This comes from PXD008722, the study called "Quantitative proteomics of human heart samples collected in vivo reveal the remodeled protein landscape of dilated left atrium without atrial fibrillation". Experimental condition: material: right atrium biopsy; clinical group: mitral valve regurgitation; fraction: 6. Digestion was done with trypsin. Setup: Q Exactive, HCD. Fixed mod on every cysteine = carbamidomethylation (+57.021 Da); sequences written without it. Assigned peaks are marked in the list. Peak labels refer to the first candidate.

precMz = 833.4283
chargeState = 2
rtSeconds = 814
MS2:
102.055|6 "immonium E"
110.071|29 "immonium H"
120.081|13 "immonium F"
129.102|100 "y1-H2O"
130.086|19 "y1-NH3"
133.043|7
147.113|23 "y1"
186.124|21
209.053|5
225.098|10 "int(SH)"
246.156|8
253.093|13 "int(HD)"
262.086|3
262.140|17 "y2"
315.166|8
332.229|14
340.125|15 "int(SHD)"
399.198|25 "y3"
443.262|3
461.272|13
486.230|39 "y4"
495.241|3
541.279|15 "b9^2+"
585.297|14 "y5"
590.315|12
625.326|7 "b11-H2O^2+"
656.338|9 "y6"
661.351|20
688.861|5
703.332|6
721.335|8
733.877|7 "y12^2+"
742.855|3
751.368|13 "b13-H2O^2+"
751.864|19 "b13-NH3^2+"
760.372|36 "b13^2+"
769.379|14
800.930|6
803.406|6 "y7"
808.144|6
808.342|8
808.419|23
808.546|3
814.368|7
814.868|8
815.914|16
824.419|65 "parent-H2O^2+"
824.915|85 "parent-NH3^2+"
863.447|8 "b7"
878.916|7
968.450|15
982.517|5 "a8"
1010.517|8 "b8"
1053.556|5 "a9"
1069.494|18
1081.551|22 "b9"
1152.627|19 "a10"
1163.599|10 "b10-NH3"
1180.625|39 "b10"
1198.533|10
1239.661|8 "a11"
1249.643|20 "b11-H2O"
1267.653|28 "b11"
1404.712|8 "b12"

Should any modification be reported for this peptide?
No modification to report.

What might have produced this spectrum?
QAHREQLFAVSHDK (confidence 0.99)

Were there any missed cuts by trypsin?
Number missed: 1, directly after R4.

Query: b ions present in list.
b7, b8, b9, b10, b11, b12 and b13.

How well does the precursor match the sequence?
Compared with the calculated m/z (833.4264), the error amounts to +2.2 ppm.